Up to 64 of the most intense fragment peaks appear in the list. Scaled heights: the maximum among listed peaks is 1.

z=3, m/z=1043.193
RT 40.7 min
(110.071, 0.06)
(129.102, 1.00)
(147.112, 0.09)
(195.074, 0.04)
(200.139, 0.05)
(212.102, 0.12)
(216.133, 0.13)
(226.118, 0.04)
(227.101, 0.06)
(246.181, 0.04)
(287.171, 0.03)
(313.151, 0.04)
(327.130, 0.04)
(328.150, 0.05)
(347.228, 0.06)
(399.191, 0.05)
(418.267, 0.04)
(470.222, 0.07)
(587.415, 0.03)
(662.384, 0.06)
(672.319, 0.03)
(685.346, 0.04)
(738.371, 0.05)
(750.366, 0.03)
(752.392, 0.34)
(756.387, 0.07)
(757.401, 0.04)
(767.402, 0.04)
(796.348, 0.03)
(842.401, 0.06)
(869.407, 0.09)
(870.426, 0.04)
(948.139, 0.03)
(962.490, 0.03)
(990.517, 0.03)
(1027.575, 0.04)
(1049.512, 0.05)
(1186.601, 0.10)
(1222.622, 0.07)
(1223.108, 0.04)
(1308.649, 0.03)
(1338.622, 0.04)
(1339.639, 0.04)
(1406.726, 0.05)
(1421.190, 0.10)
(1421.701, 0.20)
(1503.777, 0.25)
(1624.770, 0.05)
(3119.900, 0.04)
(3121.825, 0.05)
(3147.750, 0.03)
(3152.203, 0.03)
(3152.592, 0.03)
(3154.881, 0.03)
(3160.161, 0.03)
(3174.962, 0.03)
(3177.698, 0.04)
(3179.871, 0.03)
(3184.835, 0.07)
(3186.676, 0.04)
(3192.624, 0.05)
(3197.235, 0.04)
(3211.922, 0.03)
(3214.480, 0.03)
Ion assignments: 129.102 (y1-H2O), 752.392 (y14²⁺), 1503.777 (y14), 1421.701 (y28²⁺ iso1), 1421.190 (y28²⁺), 1186.601 (y23²⁺), 147.112 (y1), 756.387 (b8), 470.222 (PETAA internal), 662.384 (y6), 347.228 (y3), 1049.512 (y10), 1406.726 (y13), 1624.770 (b17), 328.150 (PET internal), 738.371 (b8-H2O), 685.346 (b7), 327.130 (PND internal), 246.181 (y2), 418.267 (y4), 287.171 (b3), 962.490 (y9)
Peptide call: ASKPETAAPNDANGTAKPPFLSGENPFATVK (90%)
PTMs: none | Calculated monoisotopic mass: 3126.5622 Da | Matched intensity: 59% | Cleavages seen: 12 of 30 | Protein: BAR/IMD domain-containing adapter protein 2-like 1 (BAIAP2L1, Q9UHR4) | Organism: Homo sapiens | Measured neutral mass: 3126.557 Da | Order not shown by the fragments: A1-K3, P4-A7, P9-K17, P19-L21, G23-N25, P26-F27

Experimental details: The analysed material came from Homo sapiens. Conditions of this sample: run type: fraction series; strain: HCCLM3; material: cells; health: hepatocellular carcinoma; method: Q Exactive, data-dependent LC-MS/MS. Spectra were acquired by HCD fragmentation.